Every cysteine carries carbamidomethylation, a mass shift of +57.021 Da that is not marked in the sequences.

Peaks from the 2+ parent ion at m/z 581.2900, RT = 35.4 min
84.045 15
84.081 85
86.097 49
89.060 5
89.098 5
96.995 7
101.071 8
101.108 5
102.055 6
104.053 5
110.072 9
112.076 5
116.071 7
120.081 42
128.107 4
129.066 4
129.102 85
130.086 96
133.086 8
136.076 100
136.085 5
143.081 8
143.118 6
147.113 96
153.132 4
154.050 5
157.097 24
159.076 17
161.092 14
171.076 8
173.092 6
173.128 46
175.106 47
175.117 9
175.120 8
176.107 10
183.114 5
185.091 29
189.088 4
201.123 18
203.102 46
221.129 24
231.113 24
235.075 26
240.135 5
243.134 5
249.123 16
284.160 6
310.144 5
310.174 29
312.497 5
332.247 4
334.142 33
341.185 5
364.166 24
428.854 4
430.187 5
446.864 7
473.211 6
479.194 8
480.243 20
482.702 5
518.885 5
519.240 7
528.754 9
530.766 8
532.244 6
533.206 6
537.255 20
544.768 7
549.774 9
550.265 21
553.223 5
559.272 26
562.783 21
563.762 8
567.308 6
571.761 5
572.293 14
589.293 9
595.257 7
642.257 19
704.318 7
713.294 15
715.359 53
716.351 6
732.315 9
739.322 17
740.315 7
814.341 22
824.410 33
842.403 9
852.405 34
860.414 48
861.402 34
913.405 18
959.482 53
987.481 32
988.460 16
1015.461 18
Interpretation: TTVGVDGSLYK with a sodium ion in place of a proton (+21.982 Da) (unlocalised) - 90%
Source protein: Hexokinase-1 (Hk1, P17710) | Position in protein: 464-474
Annotation: {"84.081": "imm K-NH3", "86.097": "imm L/I", "101.108": "imm K", "129.102": "y1-H2O", "130.086": "y1-NH3", "136.076": "imm Y", "147.113": "y1", "175.106": "a2", "185.091": "b2-H2O", "203.102": "b2", "284.160": "y5(2+)", "310.174": "y2", "341.185": "b4-H2O", "480.243": "y9(2+)", "530.766": "y10(2+)", "567.308": "y5", "572.293": "p-H2O(2+)", "704.318": "y6", "739.322": "b8", "824.410": "a9", "842.403": "y8-H2O", "852.405": "b9", "860.414": "y8", "959.482": "y9", "1015.461": "b10"}

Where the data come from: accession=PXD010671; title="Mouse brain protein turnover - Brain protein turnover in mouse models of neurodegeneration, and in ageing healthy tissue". Sampled organism(s): Mus musculus. Experimental condition: medium: heavy lysine (13C6-lysine) diet. Protease: trypsin. MS instrument: Q Exactive | fragmentation: HCD.